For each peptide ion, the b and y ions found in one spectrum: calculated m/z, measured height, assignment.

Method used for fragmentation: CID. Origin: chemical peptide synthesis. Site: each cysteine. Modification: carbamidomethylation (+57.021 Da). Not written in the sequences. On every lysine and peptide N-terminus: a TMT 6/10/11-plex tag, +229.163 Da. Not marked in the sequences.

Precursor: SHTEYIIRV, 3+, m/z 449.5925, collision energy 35
227.634 10 b2^2+
274.187 6 y2
278.158 30 b3^2+
317.202 6 b1
332.213 2 y5^2+
342.679 74 b4^2+
387.271 42 y3
424.211 40 b5^2+
454.261 28 b2
480.753 10 b6^2+
500.355 48 y4
537.295 4 b7^2+
555.309 4 b3
615.346 2 b8^2+
663.419 100 y5
684.351 6 b4
792.461 16 y6
893.509 2 y7

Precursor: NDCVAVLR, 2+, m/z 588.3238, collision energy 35
459.240 67 b2
717.408 67 y6
718.339 33 b4
789.376 100 b5

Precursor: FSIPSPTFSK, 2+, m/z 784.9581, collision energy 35
376.276 4 y1
377.239 11 b1
463.308 7 y2
464.271 38 b2
577.355 39 b3
610.376 4 y3
674.407 1 b4
711.424 1 y4
761.440 6 b5
808.477 16 y5
895.509 5 y6
959.540 1 b7
992.561 100 y7
1105.646 5 y8
1106.608 4 b8
1192.677 10 y9
1193.640 6 b9

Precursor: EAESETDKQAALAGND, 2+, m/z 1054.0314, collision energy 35
359.213 6 b1
489.230 6 y5
559.292 12 b3
560.267 6 y6
646.325 5 b4
674.853 4 b8^2+
738.883 12 b9^2+
759.363 3 y8
774.401 54 b10^2+
775.367 46 b5
809.920 22 b11^2+
866.462 100 b12^2+
874.929 1 y15^2+
876.415 6 b6
901.980 15 b13^2+
930.491 21 b14^2+
991.442 68 b7
1116.621 37 y9
1231.648 3 y10
1332.696 4 y11
1348.700 4 b8
1476.758 3 b9
1547.795 3 b10
1548.770 9 y13
1618.832 3 b11
1731.917 3 b12

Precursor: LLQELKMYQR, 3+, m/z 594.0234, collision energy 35
175.119 7 y1
303.178 4 y2
343.254 24 b1
456.338 20 b2
466.241 9 y3
477.773 7 y5^2+
534.315 74 y6^2+
584.397 20 b3
597.281 9 y4
598.837 7 y7^2+
657.915 52 b7^2+
662.866 26 y8^2+
713.440 46 b4
719.408 63 y9^2+
739.446 48 b8^2+
803.476 100 b9^2+
826.524 15 b5
954.539 4 y5
1067.623 2 y6

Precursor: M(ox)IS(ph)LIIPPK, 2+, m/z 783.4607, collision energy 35
376.276 29 y1
377.206 7 b1
398.778 1 y5^2+
455.320 2 y6^2+
473.328 7 y2
490.290 5 b2
570.381 100 y3
657.288 3 b3
683.465 31 y4
770.372 1 b4
796.549 4 y5
883.456 20 b5
909.633 8 y6
996.540 60 b6
1076.632 2 y7
1093.593 2 b7
1189.716 1 y8
1190.646 1 b8

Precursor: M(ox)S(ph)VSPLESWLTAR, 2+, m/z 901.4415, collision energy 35
347.204 2 y3
377.206 7 b1
460.288 2 y4
544.204 4 b2
580.309 2 y10^2+
629.843 2 y11^2+
643.272 2 b3
646.367 4 y5
713.342 100 y12^2+
730.304 4 b4
733.399 21 y6
827.357 3 b5
862.442 9 y7
940.441 2 b6
975.526 2 y8
1069.484 5 b7
1072.579 31 y9
1156.516 1 b8
1159.611 44 y10
1258.679 22 y11
1425.677 3 y12
1455.679 2 b10
1627.764 1 b12

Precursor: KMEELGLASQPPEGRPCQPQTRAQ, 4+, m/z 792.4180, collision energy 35
294.218 2 b1^2+
359.738 2 b2^2+
424.259 11 b3^2+
475.262 10 y4
488.781 20 b4^2+
508.916 2 y13^3+
541.267 10 y14^3+
543.261 2 y9^2+
545.323 14 b5^2+
573.833 54 b6^2+
587.428 2 b1
621.312 1 y10^2+
630.375 43 b7^2+
649.823 44 y11^2+
665.894 49 b8^2+
674.338 2 y18^3+
693.345 2 y19^3+
694.719 9 b15^3+
700.374 23 y6
709.410 21 b9^2+
714.344 1 y12^2+
718.469 18 b2
731.039 4 y20^3+
762.870 21 y13^2+
773.439 42 b10^2+
780.413 2 b17^3+
811.397 100 y14^2+
817.068 1 y22^3+
821.966 2 b11^2+
823.099 3 b18^3+
828.432 1 y7
847.511 3 b3
855.450 1 b19^3+
875.426 8 y15^2+
898.137 2 b20^3+
918.942 40 y16^2+
931.819 2 b21^3+
935.013 4 b13^2+
954.461 33 y17^2+
963.524 1 b14^2+
976.554 6 b4
983.853 2 b22^3+
988.463 2 y8
1007.532 4 b23^3+
1011.003 7 y18^2+
1039.513 23 y19^2+
1041.575 2 b15^2+
1085.516 13 y9
1089.638 2 b5
1096.055 12 y20^2+
1146.659 4 b6
1160.577 6 y21^2+
1259.743 4 b7
1290.618 3 y23^2+
1330.781 3 b8
1417.812 2 b9
1427.681 1 y12
1545.871 4 b10